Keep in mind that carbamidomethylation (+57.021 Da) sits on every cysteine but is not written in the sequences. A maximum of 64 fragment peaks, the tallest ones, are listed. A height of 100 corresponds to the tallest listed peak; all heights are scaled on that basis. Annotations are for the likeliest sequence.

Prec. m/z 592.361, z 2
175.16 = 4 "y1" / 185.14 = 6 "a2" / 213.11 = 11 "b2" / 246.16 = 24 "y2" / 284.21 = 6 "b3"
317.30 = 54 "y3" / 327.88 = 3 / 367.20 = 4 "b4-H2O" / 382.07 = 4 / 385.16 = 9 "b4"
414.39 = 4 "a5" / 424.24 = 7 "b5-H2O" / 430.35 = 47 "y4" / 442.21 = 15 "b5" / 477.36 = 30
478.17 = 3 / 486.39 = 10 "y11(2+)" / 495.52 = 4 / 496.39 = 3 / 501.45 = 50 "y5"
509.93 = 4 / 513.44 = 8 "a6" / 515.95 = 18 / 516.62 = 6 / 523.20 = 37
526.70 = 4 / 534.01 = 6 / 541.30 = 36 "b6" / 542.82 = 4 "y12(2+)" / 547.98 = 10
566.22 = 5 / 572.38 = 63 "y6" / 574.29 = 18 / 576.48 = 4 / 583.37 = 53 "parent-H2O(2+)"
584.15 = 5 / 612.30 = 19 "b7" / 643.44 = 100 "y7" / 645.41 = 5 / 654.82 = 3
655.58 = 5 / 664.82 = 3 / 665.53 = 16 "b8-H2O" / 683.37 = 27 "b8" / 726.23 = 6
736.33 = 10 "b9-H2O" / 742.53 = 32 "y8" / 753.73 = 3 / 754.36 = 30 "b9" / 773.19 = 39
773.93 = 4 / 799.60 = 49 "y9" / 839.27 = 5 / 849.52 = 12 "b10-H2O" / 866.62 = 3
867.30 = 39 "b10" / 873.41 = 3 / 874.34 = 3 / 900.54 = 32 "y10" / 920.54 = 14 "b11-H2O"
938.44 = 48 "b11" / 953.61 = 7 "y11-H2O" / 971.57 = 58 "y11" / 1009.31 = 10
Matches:
1) VLATGVAAALAAR 0.99
Molecular formula: C52H94N16O15
Explained intensity: 78%
Bonds covered: 12 of 12
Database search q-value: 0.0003

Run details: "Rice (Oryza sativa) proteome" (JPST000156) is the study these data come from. Source species: Oryza sativa. Sample conditions: material: undifferentiated cultured cells; extract: tryptic digest. Cleaved with trypsin. Recorded on LTQ Orbitrap. Fragment tolerance: 0.5 m/z.